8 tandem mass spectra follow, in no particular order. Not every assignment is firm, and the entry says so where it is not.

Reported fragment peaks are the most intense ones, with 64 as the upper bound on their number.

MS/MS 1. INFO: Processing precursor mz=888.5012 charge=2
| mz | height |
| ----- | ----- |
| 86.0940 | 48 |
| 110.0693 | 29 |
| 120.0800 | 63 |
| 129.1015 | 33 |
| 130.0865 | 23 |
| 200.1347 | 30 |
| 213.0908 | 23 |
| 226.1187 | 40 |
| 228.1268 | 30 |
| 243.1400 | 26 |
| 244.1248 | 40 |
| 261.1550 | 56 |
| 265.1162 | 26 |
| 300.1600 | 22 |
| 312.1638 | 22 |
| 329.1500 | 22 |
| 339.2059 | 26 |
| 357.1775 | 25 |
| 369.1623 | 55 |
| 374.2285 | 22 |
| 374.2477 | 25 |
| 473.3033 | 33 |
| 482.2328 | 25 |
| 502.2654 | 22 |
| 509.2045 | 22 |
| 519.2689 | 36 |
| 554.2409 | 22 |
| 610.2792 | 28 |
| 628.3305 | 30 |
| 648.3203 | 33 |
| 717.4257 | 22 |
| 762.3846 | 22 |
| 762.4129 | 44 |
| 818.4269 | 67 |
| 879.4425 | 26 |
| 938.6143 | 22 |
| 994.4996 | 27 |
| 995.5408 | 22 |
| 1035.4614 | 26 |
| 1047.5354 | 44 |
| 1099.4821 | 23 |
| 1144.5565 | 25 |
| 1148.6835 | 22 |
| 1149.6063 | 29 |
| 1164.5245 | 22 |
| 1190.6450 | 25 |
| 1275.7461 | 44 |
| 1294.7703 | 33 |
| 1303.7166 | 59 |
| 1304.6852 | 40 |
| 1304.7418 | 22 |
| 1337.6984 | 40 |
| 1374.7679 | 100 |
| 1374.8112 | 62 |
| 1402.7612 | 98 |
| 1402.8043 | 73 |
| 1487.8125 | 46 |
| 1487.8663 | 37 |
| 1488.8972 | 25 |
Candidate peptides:
1. (-17.03)-QAWLENIRPVLVINK (0.99)
Theoretical neutral mass: 1775.0094 Da
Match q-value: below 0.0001
Neutral mass: 1774.988 Da
Marked peaks: 261.1550 [y2 +NK], 473.3033 [y4 +VI], 938.6143 [y8], 1294.7703 [y11 +ENI], 369.1623 [b3 +(-17.03)-QAW], 482.2328 [b4 +L], 994.4996 [b8], 1190.6450 [b10 +PV], 1303.7166 [b11 +L], 1402.8043 [b12 +V], 129.1015 [y1-18], 130.0865 [y1-17], 244.1248 [y2-17], 357.1775 [internal-LEN], 86.0940 [imm(L/I)]

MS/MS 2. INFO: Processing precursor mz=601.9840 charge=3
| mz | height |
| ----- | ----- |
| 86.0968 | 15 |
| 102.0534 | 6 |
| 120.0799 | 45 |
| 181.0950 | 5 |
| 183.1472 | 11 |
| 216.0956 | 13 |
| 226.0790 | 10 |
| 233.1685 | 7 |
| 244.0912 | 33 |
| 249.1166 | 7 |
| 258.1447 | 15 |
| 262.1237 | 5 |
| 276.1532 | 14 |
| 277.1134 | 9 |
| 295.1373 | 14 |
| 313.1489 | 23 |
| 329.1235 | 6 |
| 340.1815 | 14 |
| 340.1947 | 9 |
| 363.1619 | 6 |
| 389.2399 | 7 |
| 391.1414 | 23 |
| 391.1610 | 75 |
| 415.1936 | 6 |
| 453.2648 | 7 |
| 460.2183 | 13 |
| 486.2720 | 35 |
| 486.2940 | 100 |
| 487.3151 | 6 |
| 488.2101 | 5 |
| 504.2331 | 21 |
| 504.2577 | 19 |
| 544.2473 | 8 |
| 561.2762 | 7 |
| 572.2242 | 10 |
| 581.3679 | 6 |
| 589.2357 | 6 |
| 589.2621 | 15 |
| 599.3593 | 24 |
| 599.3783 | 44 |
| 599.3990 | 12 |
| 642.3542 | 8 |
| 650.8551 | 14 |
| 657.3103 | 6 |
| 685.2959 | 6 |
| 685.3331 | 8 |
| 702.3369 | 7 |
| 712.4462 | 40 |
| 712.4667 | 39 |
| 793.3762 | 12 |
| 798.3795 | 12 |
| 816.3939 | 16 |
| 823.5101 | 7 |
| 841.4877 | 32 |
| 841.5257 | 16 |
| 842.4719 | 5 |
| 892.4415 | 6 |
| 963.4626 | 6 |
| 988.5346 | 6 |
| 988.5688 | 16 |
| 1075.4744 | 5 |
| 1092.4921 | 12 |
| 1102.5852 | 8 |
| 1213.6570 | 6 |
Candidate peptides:
1. NEFIPTNFEILPLEK (0.99)
Theoretical neutral mass: 1802.9455 Da
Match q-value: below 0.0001
Neutral mass: 1802.930 Da
Marked peaks: 276.1532 [y2 +EK], 389.2399 [y3 +L], 486.2940 [y4 +P], 599.3783 [y5 +L], 712.4667 [y6 +I], 841.4877 [y7 +E], 988.5688 [y8 +F], 650.8551 [y11(2+) +PTN], 244.0912 [b2 +NE], 391.1610 [b3 +F], 702.3369 [b6 +IPT], 816.3939 [b7 +N], 963.4626 [b8 +F], 1092.4921 [b9 +E], 258.1447 [y2-18], 581.3679 [y5-18], 486.2720 [y8-17(2+)], 642.3542 [y11-17(2+)], 226.0790 [b2-18], 798.3795 [b7-18], 1075.4744 [b9-17], 216.0956 [a2], 363.1619 [a3], 295.1373 [internal-PTN-18], 313.1489 [internal-PTN], 460.2183 [internal-PTNF], 589.2621 [internal-PTNFE], 86.0968 [imm(L/I)], 102.0534 [imm(E)], 120.0799 [imm(F)]

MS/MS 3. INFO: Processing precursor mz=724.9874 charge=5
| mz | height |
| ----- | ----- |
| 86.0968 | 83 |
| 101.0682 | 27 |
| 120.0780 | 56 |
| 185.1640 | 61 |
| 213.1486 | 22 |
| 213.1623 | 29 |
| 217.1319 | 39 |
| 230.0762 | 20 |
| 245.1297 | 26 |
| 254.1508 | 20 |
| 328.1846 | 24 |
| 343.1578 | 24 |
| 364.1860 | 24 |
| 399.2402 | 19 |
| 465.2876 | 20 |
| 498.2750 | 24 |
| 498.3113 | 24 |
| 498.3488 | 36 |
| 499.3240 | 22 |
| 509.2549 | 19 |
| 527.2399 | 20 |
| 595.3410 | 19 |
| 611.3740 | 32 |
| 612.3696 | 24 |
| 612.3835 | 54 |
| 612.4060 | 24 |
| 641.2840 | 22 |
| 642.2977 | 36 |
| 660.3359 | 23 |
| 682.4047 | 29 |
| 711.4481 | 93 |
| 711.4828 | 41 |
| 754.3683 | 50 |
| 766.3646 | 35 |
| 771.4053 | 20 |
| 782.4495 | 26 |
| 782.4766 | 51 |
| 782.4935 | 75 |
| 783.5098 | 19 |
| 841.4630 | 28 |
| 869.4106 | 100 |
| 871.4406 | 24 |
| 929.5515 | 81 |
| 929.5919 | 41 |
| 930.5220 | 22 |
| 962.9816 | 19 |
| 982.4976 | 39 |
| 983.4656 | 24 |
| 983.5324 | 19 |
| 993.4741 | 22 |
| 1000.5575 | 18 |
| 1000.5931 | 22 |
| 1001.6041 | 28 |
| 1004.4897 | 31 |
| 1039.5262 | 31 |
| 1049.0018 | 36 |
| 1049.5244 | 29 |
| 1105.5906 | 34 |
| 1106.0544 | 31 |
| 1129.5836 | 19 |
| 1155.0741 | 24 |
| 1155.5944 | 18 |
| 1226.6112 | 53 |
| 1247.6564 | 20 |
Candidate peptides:
1. VIGTLEEVHMPQNGINHPGITALAQAFAVNPLLR (0.90)
Theoretical neutral mass: 3619.9297 Da
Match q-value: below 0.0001
Neutral mass: 3619.901 Da
Marked peaks: 498.3488 [y4], 612.3835 [y5 +N], 711.4481 [y6 +V], 782.4935 [y7 +A], 929.5515 [y8 +F], 465.2876 [y8(2+)], 1000.5931 [y9 +A], 213.1623 [b2 +VI], 841.4630 [b8], 1155.0741 [b22(2+)], 595.3410 [b6-18], 185.1640 [a2], 86.0968 [imm(L/I)], 120.0780 [imm(F)]

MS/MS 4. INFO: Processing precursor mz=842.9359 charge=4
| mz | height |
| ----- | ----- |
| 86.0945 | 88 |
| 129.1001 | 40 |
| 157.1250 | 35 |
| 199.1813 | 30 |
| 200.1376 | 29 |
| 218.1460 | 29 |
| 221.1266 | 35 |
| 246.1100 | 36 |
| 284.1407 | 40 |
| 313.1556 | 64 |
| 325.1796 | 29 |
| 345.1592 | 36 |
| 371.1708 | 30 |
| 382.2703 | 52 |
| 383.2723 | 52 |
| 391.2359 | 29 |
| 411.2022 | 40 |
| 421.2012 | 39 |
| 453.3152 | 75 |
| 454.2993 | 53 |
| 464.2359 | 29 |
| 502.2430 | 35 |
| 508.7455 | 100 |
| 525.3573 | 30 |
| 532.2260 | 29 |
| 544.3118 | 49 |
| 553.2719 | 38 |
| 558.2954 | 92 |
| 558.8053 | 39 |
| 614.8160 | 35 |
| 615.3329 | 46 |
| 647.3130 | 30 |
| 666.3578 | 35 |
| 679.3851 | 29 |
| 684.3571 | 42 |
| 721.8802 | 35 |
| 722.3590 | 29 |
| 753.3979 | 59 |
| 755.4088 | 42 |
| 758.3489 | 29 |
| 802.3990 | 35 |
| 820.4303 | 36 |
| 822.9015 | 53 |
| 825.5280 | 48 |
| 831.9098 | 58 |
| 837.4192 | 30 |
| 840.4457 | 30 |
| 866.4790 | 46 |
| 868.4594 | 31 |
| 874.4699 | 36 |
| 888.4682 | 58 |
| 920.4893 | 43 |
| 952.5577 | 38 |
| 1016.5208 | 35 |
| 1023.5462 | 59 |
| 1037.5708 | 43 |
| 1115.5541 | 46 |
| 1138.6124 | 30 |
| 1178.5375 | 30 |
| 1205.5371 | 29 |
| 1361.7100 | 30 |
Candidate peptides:
1. RHLEEHVDVLMTSNIVQC(+57.02)LAAMLDTVVFK (0.60)
2. another sequence or form (0.40)
Neutral mass: 3367.714 Da
Marked peaks: 1023.5462 [y9], 684.3571 [y12(2+) +C(+57.02)LA], 802.3990 [b6], 508.7455 [b8(2+) +VD], 1115.5541 [b9 +V], 614.8160 [b10(2+) +L], 129.1001 [y1-18], 647.3130 [b5-18], 722.3590 [b12-17(2+)], 822.9015 [b14-17(2+)], 86.0945 [imm(L/I)]

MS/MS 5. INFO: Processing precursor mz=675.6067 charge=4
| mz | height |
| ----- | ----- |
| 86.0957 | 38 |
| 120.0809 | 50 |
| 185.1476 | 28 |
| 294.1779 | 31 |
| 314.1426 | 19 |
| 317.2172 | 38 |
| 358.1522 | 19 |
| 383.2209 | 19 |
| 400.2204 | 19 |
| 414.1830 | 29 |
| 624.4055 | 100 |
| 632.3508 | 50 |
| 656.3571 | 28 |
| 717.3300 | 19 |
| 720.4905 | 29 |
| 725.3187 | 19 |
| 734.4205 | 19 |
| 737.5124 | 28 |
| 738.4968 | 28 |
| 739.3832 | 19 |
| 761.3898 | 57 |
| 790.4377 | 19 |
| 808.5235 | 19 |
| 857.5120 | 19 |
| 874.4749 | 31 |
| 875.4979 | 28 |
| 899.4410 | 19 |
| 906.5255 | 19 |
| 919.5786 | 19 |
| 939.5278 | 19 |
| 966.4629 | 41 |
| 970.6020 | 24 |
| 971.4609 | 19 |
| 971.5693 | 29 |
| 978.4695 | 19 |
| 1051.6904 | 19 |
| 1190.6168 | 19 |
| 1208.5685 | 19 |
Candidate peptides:
1. KLPLTALAQNMQEASTQLEDSLLGK (0.90)
Theoretical neutral mass: 2698.4211 Da
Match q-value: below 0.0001
Neutral mass: 2698.398 Da
Marked peaks: 317.2172 [y3 +LGK], 632.3508 [y6 +DSL], 761.3898 [y7 +E], 874.4749 [y8 +L], 1190.6168 [y11 +STQ], 624.4055 [b6], 808.5235 [b8 +LA], 919.5786 [b9-17], 314.1426 [internal-AQN], 86.0957 [imm(L/I)]

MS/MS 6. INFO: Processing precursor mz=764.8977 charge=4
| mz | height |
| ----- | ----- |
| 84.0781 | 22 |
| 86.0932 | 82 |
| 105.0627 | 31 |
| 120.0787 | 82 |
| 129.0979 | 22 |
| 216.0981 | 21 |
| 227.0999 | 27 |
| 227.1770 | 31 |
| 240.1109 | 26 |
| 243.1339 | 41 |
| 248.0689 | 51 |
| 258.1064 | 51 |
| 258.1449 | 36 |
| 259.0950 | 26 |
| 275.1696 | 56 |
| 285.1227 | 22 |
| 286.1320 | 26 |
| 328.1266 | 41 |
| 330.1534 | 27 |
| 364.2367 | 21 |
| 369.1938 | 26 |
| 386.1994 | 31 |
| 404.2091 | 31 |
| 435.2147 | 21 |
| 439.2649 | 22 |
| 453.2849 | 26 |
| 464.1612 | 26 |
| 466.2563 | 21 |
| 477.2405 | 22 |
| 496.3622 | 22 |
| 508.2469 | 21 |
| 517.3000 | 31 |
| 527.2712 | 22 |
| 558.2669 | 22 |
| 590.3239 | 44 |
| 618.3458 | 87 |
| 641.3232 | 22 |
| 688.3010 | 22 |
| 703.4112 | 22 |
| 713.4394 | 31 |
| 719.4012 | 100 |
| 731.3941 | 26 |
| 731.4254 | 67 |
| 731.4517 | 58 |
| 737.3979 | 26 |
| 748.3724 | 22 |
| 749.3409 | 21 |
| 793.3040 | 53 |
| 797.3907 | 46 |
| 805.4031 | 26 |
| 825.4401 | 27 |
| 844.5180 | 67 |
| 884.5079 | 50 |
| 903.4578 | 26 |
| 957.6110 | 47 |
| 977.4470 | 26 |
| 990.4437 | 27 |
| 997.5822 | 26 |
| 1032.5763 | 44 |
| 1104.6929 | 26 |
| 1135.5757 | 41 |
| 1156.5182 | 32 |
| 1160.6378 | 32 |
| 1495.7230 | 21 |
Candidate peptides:
1. SC(+57.02)TDSELLLHPELLSQEFLLLTLEQK (0.90)
Theoretical neutral mass: 3055.5788 Da
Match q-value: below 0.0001
Neutral mass: 3055.562 Da
Marked peaks: 275.1696 [y2 +QK], 404.2091 [y3 +E], 517.3000 [y4 +L], 618.3458 [y5 +T], 731.4254 [y6 +L], 844.5180 [y7 +L], 957.6110 [y8 +L], 248.0689 [b2 +SC(+57.02)], 793.3040 [b7], 1156.5182 [b10 +LLH], 1495.7230 [b13 +PEL], 748.3724 [b13(2+)], 258.1449 [y2-17], 386.1994 [y3-18], 903.4578 [b16-18(2+)], 364.2367 [internal-LLH], 120.0787 [imm(F)]

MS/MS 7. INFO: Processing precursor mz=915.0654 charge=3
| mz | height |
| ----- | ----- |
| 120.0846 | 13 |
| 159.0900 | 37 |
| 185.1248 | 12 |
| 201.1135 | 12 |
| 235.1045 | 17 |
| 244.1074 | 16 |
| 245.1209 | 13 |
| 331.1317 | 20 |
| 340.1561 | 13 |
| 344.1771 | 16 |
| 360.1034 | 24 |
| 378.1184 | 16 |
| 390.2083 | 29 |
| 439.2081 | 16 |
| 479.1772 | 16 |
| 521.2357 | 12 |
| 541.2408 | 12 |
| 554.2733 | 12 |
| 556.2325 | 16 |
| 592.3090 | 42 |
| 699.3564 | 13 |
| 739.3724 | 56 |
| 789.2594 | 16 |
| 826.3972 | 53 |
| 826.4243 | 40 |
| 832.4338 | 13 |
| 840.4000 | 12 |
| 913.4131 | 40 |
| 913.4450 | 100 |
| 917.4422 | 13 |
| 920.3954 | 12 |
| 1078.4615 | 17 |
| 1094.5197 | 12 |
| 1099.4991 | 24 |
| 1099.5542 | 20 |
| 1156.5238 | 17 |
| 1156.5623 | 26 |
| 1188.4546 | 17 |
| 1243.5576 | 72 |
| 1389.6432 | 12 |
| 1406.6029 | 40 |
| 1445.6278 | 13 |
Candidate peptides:
1. EDDFLNNAMSSLYSGWSSFTTGASR (0.90)
Theoretical neutral mass: 2742.1868 Da
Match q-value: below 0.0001
Neutral mass: 2742.174 Da
Marked peaks: 390.2083 [y4], 592.3090 [y6 +TT], 739.3724 [y7 +F], 826.3972 [y8 +S], 913.4450 [y9 +S], 1099.4991 [y10 +W], 1156.5238 [y11 +G], 1243.5576 [y12 +S], 360.1034 [b3 +EDD], 245.1209 [y2-17], 244.1074 [internal-GW], 159.0900 [imm(W)]

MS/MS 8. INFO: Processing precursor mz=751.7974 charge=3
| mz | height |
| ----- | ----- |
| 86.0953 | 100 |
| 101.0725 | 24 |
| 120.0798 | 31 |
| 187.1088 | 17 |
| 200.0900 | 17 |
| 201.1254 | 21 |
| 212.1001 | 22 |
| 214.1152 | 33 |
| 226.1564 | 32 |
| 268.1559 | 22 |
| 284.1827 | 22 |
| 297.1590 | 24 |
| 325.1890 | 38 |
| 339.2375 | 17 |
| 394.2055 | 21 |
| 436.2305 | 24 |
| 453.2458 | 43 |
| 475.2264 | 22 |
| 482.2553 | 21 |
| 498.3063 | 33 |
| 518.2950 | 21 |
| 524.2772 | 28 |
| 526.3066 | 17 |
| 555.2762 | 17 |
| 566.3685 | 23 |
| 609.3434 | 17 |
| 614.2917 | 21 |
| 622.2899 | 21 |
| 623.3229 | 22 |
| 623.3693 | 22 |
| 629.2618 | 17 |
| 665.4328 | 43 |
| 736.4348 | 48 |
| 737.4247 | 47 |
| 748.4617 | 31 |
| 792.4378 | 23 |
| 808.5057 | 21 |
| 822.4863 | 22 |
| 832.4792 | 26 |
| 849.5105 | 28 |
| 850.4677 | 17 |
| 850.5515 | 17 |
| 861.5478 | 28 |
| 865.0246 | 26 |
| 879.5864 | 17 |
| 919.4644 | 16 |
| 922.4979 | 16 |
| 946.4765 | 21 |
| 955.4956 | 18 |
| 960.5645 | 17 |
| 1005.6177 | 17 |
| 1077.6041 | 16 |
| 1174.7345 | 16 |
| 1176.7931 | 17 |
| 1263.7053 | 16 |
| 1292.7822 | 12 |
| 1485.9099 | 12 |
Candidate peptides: unidentified
Neutral mass: 2252.370 Da

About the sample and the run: Organism(s): Homo sapiens. For digestion, trypsin was used. Analysis was carried out on TripleTOF 5600.